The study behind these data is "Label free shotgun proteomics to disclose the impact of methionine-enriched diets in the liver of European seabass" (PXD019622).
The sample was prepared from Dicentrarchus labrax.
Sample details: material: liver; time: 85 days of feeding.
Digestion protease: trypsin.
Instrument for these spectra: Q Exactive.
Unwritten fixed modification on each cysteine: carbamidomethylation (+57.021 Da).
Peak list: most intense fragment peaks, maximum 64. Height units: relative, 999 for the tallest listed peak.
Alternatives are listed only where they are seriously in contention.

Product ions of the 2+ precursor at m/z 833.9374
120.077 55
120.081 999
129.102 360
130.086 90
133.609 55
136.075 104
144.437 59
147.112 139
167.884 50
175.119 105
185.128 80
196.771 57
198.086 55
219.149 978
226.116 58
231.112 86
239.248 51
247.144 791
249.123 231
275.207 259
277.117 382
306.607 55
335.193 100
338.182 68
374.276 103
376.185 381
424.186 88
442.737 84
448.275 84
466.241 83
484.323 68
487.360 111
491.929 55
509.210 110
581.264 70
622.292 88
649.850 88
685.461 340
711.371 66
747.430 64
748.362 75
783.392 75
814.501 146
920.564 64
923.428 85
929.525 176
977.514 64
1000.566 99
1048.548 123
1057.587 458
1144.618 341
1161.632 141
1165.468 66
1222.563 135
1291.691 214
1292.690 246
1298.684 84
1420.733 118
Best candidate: VFEFSGADEPTLVKK, probability 99%
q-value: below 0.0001; Species: Dicentrarchus labrax; Neutral mass: 1665.860 Da
Peaks accounted for:
120.077 55 ?
120.081 999 imm F
129.102 360 y1-H2O
130.086 90 y1-NH3
133.609 55 ?
136.075 104 ?
144.437 59 ?
147.112 139 y1
167.884 50 ?
175.119 105 ?
185.128 80 ?
196.771 57 ?
198.086 55 ?
219.149 978 a2
226.116 58 ?
231.112 86 ?
239.248 51 ?
247.144 791 b2
249.123 231 int. FE-CO
275.207 259 y2
277.117 382 int. FE
306.607 55 ?
335.193 100 ?
338.182 68 ?
374.276 103 y3
376.185 381 b3
424.186 88 int. FEF
442.737 84 ?
448.275 84 ?
466.241 83 ?
484.323 68 ?
487.360 111 y4
491.929 55 ?
509.210 110 ?
581.264 70 ?
622.292 88 ?
649.850 88 ?
685.461 340 y6
711.371 66 ?
747.430 64 ?
748.362 75 ?
783.392 75 ?
814.501 146 y7
920.564 64 ?
923.428 85 ?
929.525 176 y8
977.514 64 ?
1000.566 99 y9
1048.548 123 ?
1057.587 458 y10
1144.618 341 y11
1161.632 141 ?
1165.468 66 ?
1222.563 135 ?
1291.691 214 y12
1292.690 246 y12 isotope
1298.684 84 ?
1420.733 118 y13